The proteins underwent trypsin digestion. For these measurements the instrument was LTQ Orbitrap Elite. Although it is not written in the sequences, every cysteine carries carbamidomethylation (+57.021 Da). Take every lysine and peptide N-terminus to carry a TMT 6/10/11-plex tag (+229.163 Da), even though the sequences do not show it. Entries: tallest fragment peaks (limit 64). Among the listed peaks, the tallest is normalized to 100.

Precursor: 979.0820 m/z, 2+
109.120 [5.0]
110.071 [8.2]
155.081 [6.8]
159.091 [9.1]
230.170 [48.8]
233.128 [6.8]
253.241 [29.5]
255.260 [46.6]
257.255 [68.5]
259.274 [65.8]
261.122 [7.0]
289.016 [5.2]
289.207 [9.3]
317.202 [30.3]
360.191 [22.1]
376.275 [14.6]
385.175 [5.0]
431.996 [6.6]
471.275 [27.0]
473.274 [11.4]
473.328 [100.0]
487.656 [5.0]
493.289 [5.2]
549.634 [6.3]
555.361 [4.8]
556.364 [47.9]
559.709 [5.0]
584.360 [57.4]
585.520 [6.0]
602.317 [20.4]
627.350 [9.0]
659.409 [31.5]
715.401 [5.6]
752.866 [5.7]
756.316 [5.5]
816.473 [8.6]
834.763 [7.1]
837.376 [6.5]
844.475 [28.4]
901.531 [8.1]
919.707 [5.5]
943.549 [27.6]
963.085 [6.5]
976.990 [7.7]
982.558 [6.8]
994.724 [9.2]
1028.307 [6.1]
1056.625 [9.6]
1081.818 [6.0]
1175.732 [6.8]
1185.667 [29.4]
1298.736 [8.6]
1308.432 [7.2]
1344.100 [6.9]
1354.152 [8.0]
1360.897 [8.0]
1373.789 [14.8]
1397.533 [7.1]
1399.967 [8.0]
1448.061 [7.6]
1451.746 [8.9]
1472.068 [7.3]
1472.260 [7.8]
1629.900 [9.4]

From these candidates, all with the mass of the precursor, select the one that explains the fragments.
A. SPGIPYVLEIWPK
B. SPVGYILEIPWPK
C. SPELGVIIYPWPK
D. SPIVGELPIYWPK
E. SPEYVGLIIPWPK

A, that is, SPGIPYVLEIWPK.

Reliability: firm
Annotated peaks: 159.09 imm(W), 230.17 tag ion, 289.21 a1, 317.20 b1, 360.19 int PYV, 376.28 y1, 471.28 b3, 473.27 int IPYV, 473.33 y2, 556.36 a4, 584.36 b4, 602.32 int PYVLE, 627.35 int PGIPYV, 659.41 y3, 715.40 int PYVLEI, 844.48 b6, 901.53 y5, 943.55 b7, 1056.63 b8, 1185.67 b9, 1373.79 y9